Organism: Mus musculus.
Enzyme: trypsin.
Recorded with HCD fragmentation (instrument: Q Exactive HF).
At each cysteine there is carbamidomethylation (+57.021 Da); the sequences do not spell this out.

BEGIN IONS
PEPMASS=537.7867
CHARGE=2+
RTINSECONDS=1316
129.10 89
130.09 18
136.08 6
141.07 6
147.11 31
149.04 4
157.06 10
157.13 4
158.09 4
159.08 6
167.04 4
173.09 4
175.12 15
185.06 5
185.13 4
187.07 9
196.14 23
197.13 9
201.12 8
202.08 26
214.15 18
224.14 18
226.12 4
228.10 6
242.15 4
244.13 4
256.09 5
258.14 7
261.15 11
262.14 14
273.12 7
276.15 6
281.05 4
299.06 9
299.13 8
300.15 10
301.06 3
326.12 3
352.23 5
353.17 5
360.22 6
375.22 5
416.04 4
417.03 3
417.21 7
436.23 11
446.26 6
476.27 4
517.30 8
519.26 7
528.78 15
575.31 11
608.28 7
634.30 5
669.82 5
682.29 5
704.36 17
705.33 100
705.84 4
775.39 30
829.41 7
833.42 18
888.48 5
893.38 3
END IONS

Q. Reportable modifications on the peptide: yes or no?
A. The answer is no.

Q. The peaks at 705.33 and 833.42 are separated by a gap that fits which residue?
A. Delta = 128.09; match: lysine (K) (residue mass 128.09).

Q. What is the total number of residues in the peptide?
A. The peptide has 9 residues.

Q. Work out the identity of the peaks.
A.
- y1-NH3, 158.09
- y1, 175.12
- a2, 214.15
- b2-H2O, 224.14
- b2, 242.15
- b3-H2O, 352.23
- y6^2+, 353.17
- y7^2+, 417.21
- y3, 436.23
- precursor-H2O^2+, 528.78
- y5, 608.28
- y6, 705.33
- y7, 833.42

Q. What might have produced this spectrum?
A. QLKPGDNFR
Confidence: 99%
Probably mixed in: ADIAESQVNK, 2+, precursor 537.77. Ions: y1 147.11, b2 187.07, y2 261.15, b3 300.15, y3 360.22, y5 575.31, y6 704.36, y7 775.39, y8 888.48